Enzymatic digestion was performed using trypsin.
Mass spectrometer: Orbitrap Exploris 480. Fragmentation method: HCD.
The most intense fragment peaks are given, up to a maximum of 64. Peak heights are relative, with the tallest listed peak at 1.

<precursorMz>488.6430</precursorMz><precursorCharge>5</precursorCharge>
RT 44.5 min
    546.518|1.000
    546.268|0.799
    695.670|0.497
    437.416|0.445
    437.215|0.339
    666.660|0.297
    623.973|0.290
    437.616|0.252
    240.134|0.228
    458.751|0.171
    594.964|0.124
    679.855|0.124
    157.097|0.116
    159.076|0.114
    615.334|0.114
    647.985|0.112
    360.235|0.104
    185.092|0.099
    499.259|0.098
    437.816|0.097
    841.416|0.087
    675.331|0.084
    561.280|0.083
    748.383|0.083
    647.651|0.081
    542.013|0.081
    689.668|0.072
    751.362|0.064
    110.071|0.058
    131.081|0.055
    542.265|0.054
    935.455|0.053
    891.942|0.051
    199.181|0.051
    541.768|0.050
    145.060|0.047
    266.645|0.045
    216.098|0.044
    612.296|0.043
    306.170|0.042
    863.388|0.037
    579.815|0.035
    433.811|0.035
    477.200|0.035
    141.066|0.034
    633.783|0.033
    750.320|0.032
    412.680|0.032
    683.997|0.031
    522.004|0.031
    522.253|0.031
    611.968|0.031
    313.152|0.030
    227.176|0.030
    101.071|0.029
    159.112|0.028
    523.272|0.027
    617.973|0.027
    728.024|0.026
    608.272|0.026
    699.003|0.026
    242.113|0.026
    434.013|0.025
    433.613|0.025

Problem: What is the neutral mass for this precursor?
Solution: By the relation M = (m/z − 1.00728) × 5, M is 2438.179 Da.

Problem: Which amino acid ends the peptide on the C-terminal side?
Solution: Arginine, R.

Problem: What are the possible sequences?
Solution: ASVPSGASTGEHEALELRDGDKGR
Chance of being right: 0.99
Alternatives: none close

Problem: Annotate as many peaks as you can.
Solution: 360.24 = y3 +KGR; 266.65 = y5++ +GD; 458.75 = y8++ +LRD; 306.17 = y8+++; 523.27 = y9++ +E; 579.82 = y10++ +L; 615.33 = y11++ +A; 679.86 = y12++ +E; 748.38 = y13++ +H; 841.42 = y15++ +GE; 561.28 = y15+++; 891.94 = y16++ +T; 594.96 = y16+++; 935.46 = y17++ +S; 623.97 = y17+++; 647.65 = y18+++ +A; 666.66 = y19+++ +G; 695.67 = y20+++ +S; 728.02 = y21+++ +P; 437.22 = y21^5; 159.08 = b2 +AS; 141.07 = b2-H2O; 240.13 = b3-H2O; 131.08 = a2; 145.06 = internal-SG; 157.10 = internal-PS-CO; 185.09 = internal-PS; 216.10 = internal-SGA; 242.11 = internal-PSG; 313.15 = internal-PSGA; 110.07 = H immonium; 437.42 = y21^5 M+1; 437.62 = y21^5 M+2; 437.82 = y21^5 M+3; 647.99 = y18+++ M+1